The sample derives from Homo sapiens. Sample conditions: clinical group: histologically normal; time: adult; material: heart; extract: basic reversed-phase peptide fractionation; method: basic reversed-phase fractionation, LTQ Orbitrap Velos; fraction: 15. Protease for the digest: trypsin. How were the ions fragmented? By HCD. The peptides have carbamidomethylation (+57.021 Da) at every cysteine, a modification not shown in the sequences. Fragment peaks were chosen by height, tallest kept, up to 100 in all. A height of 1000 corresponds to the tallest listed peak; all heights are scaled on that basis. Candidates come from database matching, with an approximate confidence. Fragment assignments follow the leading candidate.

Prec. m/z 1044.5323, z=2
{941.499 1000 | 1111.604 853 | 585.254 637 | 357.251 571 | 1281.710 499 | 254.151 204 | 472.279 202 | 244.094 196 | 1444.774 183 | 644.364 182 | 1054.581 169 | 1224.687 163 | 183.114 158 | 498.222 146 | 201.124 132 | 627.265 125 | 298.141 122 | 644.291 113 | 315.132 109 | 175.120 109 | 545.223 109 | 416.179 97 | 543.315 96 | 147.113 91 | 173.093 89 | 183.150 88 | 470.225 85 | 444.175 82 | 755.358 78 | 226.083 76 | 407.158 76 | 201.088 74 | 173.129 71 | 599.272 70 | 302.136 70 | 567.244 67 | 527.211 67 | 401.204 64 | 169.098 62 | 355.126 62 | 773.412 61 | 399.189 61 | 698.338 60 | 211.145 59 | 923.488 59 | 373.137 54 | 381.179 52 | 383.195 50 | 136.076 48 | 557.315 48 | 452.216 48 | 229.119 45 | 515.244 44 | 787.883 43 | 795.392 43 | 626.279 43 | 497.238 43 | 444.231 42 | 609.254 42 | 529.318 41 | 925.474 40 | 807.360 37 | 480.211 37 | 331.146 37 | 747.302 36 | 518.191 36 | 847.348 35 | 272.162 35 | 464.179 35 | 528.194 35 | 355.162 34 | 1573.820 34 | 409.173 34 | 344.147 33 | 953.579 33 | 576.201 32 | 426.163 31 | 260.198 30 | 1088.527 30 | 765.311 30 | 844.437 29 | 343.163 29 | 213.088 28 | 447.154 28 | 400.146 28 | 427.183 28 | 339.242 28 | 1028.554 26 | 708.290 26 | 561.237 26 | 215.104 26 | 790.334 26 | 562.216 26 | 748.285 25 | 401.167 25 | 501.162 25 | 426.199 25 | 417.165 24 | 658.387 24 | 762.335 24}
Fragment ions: 941.50 y_9, 1111.60 y_11, 585.25 internal PAQ(+0.98)TAD, 357.25 y_3, 1281.71 y_13, 254.15 b_3-18, 472.28 y_4, 244.09 internal EN, 1444.77 y_14, 644.36 y_6, 1054.58 y_10, 1224.69 y_12, 183.11 b_2-18, 498.22 b_5-17, 201.12 b_2, 627.27 b_6-17, 298.14 internal PAQ(+0.98), 644.29 b_6, 315.13 internal AEN, 416.18 internal TAEN, 543.32 y_5, 147.11 y_1, 173.09 internal TA, 183.15 internal LP-28, 470.23 internal PAQ(+0.98)TA, 444.18 internal AENE, 226.08 internal EN-18, 407.16 internal NEY, 201.09 internal AE, 173.13 a_2, 302.14 internal TAE, 401.20 b_4, 169.10 internal PA, 355.13 internal ENE-18, 773.41 y_7, 399.19 internal PAQ(+0.98)T, 211.15 internal LP, 923.49 y_9-18, 373.14 internal ENE, 383.20 b_4-18, 136.08 imm(Y), 515.24 b_5, 626.28 b_6-18, 497.24 b_5-18, 807.36 b_7, 847.35 b_8-17, 272.16 b_3, 464.18 internal NEYG, 1573.82 y_15, 260.20 y_2, 844.44 y_8, 213.09 internal DP, 339.24 y_3-18, 790.33 b_7-17, 417.17 internal Q(+0.98)TAD
Candidate sequences:
* VTAENEYGIGLPAQ(+0.98)TADPIK, probability 99%
PTMs: deamidation on Q14
Formula: C92H146N22O33
Calculated mass: 2087.0423 Da
Share of listed intensity explained: 81%
Bond coverage: 18 of 19
Organism: Homo sapiens
Precursor neutral mass: 2087.050 Da
Order not fixed by the main ion series: V1-T2